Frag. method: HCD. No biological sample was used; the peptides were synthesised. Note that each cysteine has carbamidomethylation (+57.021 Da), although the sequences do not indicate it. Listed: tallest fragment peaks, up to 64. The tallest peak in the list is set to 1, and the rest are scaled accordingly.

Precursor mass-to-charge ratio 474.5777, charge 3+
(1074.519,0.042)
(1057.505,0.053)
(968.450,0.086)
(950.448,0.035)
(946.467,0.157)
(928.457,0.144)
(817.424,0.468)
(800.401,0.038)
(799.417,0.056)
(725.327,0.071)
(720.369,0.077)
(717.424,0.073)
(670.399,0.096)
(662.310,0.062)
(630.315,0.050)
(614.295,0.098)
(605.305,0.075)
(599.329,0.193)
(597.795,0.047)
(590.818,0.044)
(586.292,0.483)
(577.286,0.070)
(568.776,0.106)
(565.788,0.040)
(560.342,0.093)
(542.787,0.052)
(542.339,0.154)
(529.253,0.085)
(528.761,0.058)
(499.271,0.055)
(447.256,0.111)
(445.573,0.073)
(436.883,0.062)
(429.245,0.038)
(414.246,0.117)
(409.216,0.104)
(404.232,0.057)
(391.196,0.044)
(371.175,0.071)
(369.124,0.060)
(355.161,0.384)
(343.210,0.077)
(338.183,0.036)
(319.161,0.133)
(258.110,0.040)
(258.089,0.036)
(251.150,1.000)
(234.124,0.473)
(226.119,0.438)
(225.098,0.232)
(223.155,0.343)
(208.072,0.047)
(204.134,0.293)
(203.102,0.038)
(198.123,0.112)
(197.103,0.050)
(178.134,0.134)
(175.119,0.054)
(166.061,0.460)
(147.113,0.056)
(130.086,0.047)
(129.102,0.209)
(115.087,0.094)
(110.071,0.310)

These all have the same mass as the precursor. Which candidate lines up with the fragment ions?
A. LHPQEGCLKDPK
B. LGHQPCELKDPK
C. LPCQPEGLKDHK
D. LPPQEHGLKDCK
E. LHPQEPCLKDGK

Result: E, LHPQEPCLKDGK. Compare the matched b and y ions: 8 for A, 1 for B, 3 for C, 2 for D and 13 for E.

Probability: 99%
Fragment ions:
251.150,b2
586.292,y10(2+)
817.424,y7
226.119,int(PQ)
355.161,int(PQE)
223.155,a2
110.071,imm H
204.134,y2
129.102,y1-18
946.467,y8
928.457,y8-18
319.161,y3
198.123,int(PQ-28)
447.256,y4
409.216,y7(2+)
614.295,int(PCLKD)
560.342,y5
529.253,y9-17(2+)
720.369,y6
605.305,b5
725.327,int(PQEPCL)
371.175,int(PCL)
577.286,y10-18(2+)
436.883,y11(3+)
528.761,y9-18(2+)
799.417,y7-18
147.113,y1
499.271,int(PCLK)
1057.505,y9-17
130.086,y1-17
391.196,y10(3+)
1074.519,y9
258.110,int(QE)
429.245,y4-18
800.401,y7-17
258.089,int(PC)